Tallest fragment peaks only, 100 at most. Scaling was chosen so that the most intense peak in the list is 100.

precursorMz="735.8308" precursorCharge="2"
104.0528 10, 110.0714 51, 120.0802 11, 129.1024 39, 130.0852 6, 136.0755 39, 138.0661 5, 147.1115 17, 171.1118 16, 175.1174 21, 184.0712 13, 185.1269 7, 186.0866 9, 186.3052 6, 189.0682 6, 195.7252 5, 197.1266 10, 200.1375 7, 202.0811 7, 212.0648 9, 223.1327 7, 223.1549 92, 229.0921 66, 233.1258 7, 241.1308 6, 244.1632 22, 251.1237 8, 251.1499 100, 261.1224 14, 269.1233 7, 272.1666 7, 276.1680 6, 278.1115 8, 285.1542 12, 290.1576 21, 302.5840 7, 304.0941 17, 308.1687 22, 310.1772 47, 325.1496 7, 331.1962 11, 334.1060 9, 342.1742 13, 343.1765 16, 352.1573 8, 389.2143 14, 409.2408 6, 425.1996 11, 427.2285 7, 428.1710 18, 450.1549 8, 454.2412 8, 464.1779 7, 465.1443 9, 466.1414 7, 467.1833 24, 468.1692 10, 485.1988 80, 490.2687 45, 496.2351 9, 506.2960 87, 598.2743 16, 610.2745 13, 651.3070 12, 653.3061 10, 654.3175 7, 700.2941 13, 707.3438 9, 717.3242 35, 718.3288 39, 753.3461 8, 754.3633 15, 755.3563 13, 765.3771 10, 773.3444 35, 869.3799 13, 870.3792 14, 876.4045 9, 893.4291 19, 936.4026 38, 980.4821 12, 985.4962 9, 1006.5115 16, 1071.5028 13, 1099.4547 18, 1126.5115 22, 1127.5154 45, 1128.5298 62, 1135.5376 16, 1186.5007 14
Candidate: LGNSYYYNADYK, 0.99
Chemical formula: C68H91N15O22
Theoretical neutral mass: 1469.6463 Da
Neutral mass: 1469.647 Da
Residues whose order the peaks leave open: L1-G2
Peak annotations: y(1)-H2O 129.1024 | y(1)-NH3 130.0852 | Imm-Y 136.0755 | y(1) 147.1115 | b(2) 171.1118 | b(3) 285.1542 | y(2) 310.1772 | y(3) 425.1996 | y(4) 496.2351 | y(5) 610.2745 | y(6) 773.3444 | y(7) 936.4026 | y(8) 1099.4547 | y(9) 1186.5007

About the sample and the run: The sample was sourced from Maribacter sp. MAR_2009_72. The sample: strain: MAR_2009_72 (DSM 29384); material: cells; medium: HaHa_100V with 0.3 g/L casamino acids; treatment: galactose; dose: 2 g/L; time: harvest at OD600 0.25. Digestion of the proteins employed trypsin. MS/MS on Q Exactive HF, fragmentation by HCD.